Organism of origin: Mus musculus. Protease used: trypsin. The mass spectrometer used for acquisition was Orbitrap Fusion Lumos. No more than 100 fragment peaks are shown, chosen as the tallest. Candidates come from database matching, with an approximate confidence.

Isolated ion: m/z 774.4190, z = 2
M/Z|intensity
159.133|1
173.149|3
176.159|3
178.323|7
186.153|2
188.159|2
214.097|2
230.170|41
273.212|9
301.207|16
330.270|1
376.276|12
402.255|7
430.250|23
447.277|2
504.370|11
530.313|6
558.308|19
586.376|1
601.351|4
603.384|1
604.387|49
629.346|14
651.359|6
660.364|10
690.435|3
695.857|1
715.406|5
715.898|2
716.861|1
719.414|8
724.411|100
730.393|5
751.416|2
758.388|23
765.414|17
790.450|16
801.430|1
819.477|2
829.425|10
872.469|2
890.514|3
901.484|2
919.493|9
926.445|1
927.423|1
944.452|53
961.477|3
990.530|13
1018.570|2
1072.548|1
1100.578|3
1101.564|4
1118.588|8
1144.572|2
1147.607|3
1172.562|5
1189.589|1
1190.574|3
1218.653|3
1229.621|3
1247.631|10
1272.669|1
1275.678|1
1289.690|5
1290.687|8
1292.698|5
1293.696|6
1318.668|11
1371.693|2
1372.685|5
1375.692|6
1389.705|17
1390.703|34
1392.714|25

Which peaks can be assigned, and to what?
  376.276 y(1) +K[TMT6plex]
  604.387 y(2) +K[Succinyl]
  719.414 y(3) +D
  790.450 y(4) +A
  919.493 y(5) +E
  990.530 y(6) +A
  1118.588 y(7) +Q
  1247.631 y(8) +E
  301.207 b(1) +[TMT6plex]-A
  430.250 b(2) +E
  558.308 b(3) +Q
  629.346 b(4) +A
  758.388 b(5) +E
  829.425 b(6) +A
  944.452 b(7) +D
  1172.562 b(8) +K[Succinyl]
  586.376 y(2)-H2O
  901.484 y(5)-H2O
  1100.578 y(7)-H2O
  1101.564 y(7)-NH3
  1229.621 y(8)-H2O
  926.445 b(7)-H2O
  927.423 b(7)-NH3
  273.212 a(1)
  402.255 a(2)
  530.313 a(3)
  601.351 a(4)
  730.393 a(5)
  801.430 a(6)
  1144.572 a(8)
  765.414 p-H2O 2+
  230.170 whole tag

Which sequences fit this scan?
[TMT6plex]-AEQAEADK[Succinyl]K[TMT6plex] [highly likely]